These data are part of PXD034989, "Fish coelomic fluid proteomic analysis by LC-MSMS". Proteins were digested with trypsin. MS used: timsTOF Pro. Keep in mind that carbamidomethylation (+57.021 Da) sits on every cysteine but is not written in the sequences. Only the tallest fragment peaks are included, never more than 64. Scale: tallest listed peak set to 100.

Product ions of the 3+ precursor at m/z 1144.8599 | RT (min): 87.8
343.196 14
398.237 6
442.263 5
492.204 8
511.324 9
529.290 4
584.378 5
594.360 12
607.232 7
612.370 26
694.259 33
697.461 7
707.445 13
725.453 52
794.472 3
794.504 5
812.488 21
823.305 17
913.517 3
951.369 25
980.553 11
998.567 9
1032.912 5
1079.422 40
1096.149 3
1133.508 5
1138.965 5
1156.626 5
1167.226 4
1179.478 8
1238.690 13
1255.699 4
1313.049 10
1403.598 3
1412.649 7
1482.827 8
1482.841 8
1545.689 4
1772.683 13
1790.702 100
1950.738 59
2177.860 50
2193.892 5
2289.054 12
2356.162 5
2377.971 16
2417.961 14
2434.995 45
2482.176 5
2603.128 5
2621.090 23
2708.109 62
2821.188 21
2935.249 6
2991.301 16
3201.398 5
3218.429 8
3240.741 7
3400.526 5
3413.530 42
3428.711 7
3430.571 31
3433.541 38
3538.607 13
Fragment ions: y4 492.204, y5 +D 607.232, y6 +S 694.259, y7 +E 823.305, y8 +Q 951.369, y9 +Q 1079.422, y16 1790.702, y17 +C 1950.738, y19 +NL 2177.860, y20++ +V 1138.965, y21 +T 2377.971, y22 +G 2434.995, y23 +W 2621.090, y24 +S 2708.109, y25 +I 2821.188, y27 +GL 2991.301, y28++ +V 1545.689, y29 +Q 3218.429, b3 +TIQ 343.196, b4 +V 442.263, b6 +GL 612.370, b7 +I 725.453, b8 +S 812.488, b9 +W 998.567, b11 +GT 1156.626, b12 +V 1255.699, b14 +NL 1482.827, b23 2482.176, y16-H2O 1772.683, y22-NH3 2417.961, y29-NH3 3201.398, b6-H2O 594.360, b7-H2O 707.445, b8-H2O 794.472, b9-H2O 980.553, b12-NH3 1238.690, a6 584.378, a7 697.461, int(IQVG) 398.237
Peptide call: TIQVGLISWGTVNLCPDGNNDVQQESDDDSR (0.99)
Modifications: only the fixed ones
Precursor error: +1.3 ppm
Bond coverage: 18 of 30
Precursor neutral mass: 3431.558 Da